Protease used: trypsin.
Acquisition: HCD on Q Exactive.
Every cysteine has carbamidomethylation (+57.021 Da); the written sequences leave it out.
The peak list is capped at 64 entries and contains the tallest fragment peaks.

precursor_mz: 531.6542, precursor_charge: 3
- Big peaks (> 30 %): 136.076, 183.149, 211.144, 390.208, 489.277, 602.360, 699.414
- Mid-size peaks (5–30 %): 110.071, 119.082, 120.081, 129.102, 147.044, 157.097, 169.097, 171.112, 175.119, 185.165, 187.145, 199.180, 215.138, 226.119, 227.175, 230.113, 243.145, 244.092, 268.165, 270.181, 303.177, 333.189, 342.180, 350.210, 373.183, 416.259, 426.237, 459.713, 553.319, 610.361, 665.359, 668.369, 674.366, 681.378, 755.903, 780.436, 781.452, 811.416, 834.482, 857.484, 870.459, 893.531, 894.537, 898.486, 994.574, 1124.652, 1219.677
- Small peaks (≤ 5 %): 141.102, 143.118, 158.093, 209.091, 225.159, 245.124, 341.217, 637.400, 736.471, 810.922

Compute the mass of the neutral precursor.
Take the m/z, subtract 1.00728, multiply what remains by 3, and you get 1591.941 Da.

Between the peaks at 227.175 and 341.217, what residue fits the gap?
The spacing of 114.042 matches asparagine (N), whose residue mass is 114.043.

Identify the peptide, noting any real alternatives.
LLNKPAVSAPIVGASR, almost certain, 99%

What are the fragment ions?
- y1, 175.119
- y3, 333.189
- y4, 390.208
- y5, 489.277
- y6, 602.360
- y7, 699.414
- y7^2, 350.210
- y9, 857.484
- b2, 227.175
- b3, 341.217
- b6, 637.400
- b7, 736.471
- b9, 894.537
- y1-NH3, 158.093
- y2-NH3, 245.124
- y4-NH3, 373.183
- a2, 199.180
- internal-VG-CO, 129.102
- internal-PA-CO, 141.102
- internal-AV-CO, 143.118
- internal-VG, 157.097
- internal-PA, 169.097
- internal-AV, 171.112
- internal-PI-CO, 183.149
- internal-PI, 211.144
- internal-NK, 243.145
- internal-PAV, 268.165
- internal-IVG, 270.181
- internal-PAVSA, 426.237

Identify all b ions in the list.
b2, b3, b6, b7 and b9.